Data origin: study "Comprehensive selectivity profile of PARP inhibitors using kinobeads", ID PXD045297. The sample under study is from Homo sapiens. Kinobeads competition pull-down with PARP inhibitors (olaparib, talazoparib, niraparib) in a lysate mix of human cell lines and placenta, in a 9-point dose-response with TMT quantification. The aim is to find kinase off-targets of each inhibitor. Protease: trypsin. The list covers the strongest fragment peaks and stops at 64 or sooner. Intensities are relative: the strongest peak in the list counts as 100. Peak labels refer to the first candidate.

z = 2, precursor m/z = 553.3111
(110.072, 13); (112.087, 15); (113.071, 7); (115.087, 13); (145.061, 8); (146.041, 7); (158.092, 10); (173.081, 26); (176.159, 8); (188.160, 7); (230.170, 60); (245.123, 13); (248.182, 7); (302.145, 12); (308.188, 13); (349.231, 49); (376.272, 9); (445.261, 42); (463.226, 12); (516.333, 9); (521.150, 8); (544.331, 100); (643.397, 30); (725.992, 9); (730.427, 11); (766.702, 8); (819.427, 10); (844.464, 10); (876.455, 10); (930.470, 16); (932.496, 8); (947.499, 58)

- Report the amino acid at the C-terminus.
  Residue: arginine (R).

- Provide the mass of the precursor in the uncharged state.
  (m/z − 1.00728) × 2 = 1104.608 Da.

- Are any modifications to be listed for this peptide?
  Yes (a TMT 6/10/11-plex tag on the N-terminus).

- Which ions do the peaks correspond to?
  112.087 imm R-NH3
145.061 internal SG
158.092 y1-NH3
230.170 cleaved tag
245.123 y2-NH3
302.145 y3-NH3
445.261 b3
463.226 y5
516.333 a4
544.331 b4
643.397 b5
730.427 b6
819.427 y9
844.464 b8

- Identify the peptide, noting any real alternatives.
  (tmt)-GSAVVSGGSR - confident, 99%

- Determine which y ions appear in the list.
  y5 and y9.

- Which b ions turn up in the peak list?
  b3, b4, b5, b6 and b8.